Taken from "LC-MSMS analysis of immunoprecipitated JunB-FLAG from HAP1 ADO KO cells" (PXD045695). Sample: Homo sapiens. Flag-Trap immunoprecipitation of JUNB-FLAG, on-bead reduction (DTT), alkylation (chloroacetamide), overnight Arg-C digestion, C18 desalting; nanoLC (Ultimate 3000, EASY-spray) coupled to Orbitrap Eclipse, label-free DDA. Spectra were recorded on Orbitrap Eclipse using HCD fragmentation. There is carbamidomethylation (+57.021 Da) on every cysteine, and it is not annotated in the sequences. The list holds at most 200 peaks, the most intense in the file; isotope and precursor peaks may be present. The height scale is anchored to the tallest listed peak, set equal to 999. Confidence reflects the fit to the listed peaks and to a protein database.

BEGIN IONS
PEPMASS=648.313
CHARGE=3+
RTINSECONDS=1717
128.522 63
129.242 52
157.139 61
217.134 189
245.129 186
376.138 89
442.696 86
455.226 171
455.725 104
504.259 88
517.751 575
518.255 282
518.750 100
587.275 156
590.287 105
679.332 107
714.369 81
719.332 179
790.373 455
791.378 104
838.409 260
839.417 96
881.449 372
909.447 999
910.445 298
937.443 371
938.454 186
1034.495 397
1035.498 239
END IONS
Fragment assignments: y5 = 590.287, y6 = 719.332, y7 = 790.373, y8 = 937.443, y9 = 1034.495, y9^2 = 517.751, b5 = 587.275, b8 = 838.409, b9 = 909.447, b9^2 = 455.226, a9 = 881.449, internal PF-CO = 217.134, internal PF = 245.129, b9^2+i = 455.725, y9^2+i = 518.255, y7+i = 791.378, b8+i = 839.417, b9+i = 910.445, y8+i = 938.454, y9+i = 1035.498
Peptide call: ATREEPPGAPFAENTAER, 90%
PTMs: none
Calculated mass: 1941.9181 Da
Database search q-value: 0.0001
Protein match: Histone-lysine N-methyltransferase SETD1A (SETD1A, O15047)
Location: 387-404
Species: Homo sapiens
Observed mass: 1941.917 Da